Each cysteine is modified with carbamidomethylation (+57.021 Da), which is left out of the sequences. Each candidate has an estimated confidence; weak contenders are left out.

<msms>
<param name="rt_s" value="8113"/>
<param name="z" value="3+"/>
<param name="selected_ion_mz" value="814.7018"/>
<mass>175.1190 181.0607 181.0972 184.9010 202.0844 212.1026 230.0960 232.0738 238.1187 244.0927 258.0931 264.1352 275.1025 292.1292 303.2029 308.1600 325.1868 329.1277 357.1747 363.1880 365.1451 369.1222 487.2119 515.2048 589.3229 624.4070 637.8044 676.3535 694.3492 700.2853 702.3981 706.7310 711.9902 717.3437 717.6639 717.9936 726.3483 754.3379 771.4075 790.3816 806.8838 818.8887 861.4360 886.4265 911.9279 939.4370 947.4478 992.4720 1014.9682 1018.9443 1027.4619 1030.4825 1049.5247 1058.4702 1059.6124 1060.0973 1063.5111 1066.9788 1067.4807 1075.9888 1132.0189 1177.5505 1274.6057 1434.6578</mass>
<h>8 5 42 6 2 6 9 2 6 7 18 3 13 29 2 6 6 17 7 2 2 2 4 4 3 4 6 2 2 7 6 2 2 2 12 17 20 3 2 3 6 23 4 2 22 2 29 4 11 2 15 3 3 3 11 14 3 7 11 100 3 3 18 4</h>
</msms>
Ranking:
1. YQPCAWGQPQCPQSIM[Oxidation]YRR [90%]
Theoretical neutral mass: 2441.0827 Da | Error: +0.3 ppm | Source protein: EMILIN-1 (EMILIN1, Q9Y6C2) | Precursor neutral mass: 2441.084 Da | Stretches of unproven order: Y1-Q2, P9-R18
Explained peaks: 175.12 (y1); 230.10 (int PC-28); 232.07 (int CA); 258.09 (int PC); 264.14 (a2); 275.10 (b2-17); 292.13 (b2); 329.13 (int PCA); 515.20 (int PCAW); 694.35 (y11-64(2+)); 700.29 (int PCAWGQ); 717.34 (y11-18(2+)); 717.66 (y17(3+)); 717.99 (y17(3+) isotope); 726.35 (y11(2+)); 790.38 (y12(2+)); 818.89 (y13(2+)); 911.93 (y14(2+)); 947.45 (y15(2+)); 1018.94 (y16-17(2+)); 1027.46 (y16(2+)); 1049.52 (y8-17); 1066.98 (y17-18(2+)); 1067.48 (y17-17(2+)); 1075.99 (y17(2+)); 1434.66 (y11-17)

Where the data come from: The sample is from Homo sapiens. Sample details: material: high-grade serous ovarian tumour tissue; clinical group: high-grade serous ovarian cancer. Digestion of the proteins employed trypsin. Peptides were fragmented with HCD.